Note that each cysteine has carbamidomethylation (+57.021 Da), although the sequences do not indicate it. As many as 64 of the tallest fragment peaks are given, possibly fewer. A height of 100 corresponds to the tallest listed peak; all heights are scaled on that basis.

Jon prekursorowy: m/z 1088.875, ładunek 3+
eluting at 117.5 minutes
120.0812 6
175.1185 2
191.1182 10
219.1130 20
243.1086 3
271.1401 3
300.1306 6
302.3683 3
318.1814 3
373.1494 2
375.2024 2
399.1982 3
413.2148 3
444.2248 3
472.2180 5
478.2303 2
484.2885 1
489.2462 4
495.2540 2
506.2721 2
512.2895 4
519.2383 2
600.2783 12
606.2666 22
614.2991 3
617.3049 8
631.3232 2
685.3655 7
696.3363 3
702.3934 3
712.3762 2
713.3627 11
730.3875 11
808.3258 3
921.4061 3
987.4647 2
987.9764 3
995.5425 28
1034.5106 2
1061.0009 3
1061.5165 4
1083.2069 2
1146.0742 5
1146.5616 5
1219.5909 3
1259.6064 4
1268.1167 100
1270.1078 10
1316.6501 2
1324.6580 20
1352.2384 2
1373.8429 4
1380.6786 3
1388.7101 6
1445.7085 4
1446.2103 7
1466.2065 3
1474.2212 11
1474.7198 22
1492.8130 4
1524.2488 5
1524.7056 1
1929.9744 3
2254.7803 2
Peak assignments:
175.12	y_1
519.24	y_4
606.27	y_5
808.33	y_7
921.41	y_8
631.32	y_11^2
987.46	y_16^2
1061.00	y_17^2
1146.07	y_19^2
1219.59	y_20^2
1268.12	y_21^2
1324.66	y_22^2
1388.71	y_23^2
1445.71	y_24^2
1474.22	y_25^2
219.11	b_2
318.18	b_3
375.20	b_4
489.25	b_5
617.30	b_6
730.39	b_7
1259.61	y_21-17^2
472.22	b_5-17
600.28	b_6-17
712.38	b_7-18
713.36	b_7-17
191.12	a_2
702.39	a_7
1083.21	precursor-17^3
243.11	internal NQ
271.14	internal VGN
300.13	internal GNQ
399.20	internal VGNQ
413.21	internal GNQL
120.08	imm F
1446.21	y_24^2 iso1
1474.72	y_25^2 iso1
Plausible peptides:
1. AFVGNQLPFIGFTYYRENLLLSDSPSCR (99%)
Formula: C149H222N38O43S | Explained intensity: 75% | From protein: Rho-associated protein kinase 2 (ROCK2, O75116) | Protein's organism: Homo sapiens | Precursor neutral mass: 3263.603 Da | Order not fixed by the main ion series: A1-F2, I10-G11, T13-E17, N18-L20, S22-D23, P25-C27

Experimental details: Species of origin: Homo sapiens. Digestion enzyme: trypsin. Precursor fragmentation: HCD.